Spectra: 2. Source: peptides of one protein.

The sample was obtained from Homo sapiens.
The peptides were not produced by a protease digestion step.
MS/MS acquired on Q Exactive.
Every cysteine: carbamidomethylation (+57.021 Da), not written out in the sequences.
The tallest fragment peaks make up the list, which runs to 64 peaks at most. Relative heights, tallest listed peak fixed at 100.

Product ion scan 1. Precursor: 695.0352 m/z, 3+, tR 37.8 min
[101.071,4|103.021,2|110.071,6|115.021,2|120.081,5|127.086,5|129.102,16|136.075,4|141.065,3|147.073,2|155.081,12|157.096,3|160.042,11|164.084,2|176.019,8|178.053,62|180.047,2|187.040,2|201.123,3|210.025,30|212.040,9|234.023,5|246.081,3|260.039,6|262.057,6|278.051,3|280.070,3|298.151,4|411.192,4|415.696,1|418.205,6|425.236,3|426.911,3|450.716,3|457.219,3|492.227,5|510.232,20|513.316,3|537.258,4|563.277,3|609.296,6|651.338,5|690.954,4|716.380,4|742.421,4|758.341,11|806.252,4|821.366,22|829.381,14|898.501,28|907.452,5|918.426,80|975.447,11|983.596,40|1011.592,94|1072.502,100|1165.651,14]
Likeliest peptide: GVLSSRQLGLPGPPDVPDHAA (99%)
Ions assigned: {"y11": 1072.50, "b10": 1011.59, "y9": 918.43, "a10": 983.60, "b9": 898.50, "y8": 821.37, "y5": 510.23, "a2": 129.10, "b12": 1165.65, "internal PG": 155.08, "y10": 975.45, "y6": 609.30, "imm(H)": 110.07, "internal PG-CO": 127.09, "y5-H2O": 492.23, "y18++": 907.45, "y3": 298.15, "y8++": 411.19, "imm(Q)": 101.07, "internal PGPPDV": 563.28, "internal LS": 201.12, "b2": 157.10, "y9-H2O++": 450.72}

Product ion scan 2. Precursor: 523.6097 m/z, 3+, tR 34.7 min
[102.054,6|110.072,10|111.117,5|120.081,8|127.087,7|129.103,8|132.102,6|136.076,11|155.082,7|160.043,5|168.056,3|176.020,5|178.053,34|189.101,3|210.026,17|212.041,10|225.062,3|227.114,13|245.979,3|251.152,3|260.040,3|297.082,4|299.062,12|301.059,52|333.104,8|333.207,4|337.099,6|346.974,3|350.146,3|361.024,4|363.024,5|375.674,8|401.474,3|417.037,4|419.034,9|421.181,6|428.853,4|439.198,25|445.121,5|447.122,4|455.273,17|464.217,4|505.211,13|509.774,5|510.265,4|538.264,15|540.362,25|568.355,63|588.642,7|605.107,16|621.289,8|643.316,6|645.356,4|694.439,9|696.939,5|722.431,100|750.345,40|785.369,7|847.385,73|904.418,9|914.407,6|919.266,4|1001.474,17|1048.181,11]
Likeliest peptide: RQLGLPGPPDVPDHA (99%)
Ions assigned: {"b7": 722.43, "y8": 847.39, "b5": 568.36, "y7": 750.35, "y4": 439.20, "a5": 540.36, "y10": 1001.47, "b4": 455.27, "y5": 538.26, "y2": 227.11, "imm(H)": 110.07, "a7": 694.44, "y9": 904.42, "internal PPDVPD": 621.29, "y7++": 375.67, "internal PG-CO": 127.09, "internal PG": 155.08, "y4-H2O": 421.18, "internal PGPPD": 464.22, "b6++": 333.21, "internal PDH": 350.15}

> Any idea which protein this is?
Inter-alpha-trypsin inhibitor heavy chain H4 (ITIH4, Q14624).

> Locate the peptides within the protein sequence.
GVLSSRQLGLPGPPDVPDHAA (663-683), RQLGLPGPPDVPDHA (668-682).

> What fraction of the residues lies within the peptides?
21 of 930 residues, which is 2%.